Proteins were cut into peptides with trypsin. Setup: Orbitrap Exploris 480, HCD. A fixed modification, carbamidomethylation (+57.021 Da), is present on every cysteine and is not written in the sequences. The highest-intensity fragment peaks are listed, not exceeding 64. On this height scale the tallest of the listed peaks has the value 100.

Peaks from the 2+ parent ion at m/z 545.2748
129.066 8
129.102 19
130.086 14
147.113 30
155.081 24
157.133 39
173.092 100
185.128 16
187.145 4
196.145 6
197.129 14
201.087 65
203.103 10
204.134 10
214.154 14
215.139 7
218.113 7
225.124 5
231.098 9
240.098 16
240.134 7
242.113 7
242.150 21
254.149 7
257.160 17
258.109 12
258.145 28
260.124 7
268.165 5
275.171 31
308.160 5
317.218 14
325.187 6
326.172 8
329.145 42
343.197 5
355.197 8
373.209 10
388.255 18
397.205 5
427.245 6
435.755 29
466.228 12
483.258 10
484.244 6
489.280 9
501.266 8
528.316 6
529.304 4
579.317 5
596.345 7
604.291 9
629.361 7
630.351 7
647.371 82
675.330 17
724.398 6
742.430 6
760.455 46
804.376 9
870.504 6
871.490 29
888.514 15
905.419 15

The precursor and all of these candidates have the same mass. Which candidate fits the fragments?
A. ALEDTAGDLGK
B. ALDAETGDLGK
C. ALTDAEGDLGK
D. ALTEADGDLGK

D: ALTEADGDLGK. b and y ions matched to peaks: 5 for A, 5 for B, 6 for C and 8 for D.

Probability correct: 0.99
Explained peaks:
* 157.133 = a2
* 147.113 = y1
* 129.102 = y1-18
* 675.330 = y7
* 185.128 = b2
* 905.419 = y9
* 317.218 = y3
* 130.086 = y1-17
* 204.134 = y2
* 804.376 = y8
* 604.291 = y6
* 397.205 = b4-18
* 268.165 = b3-18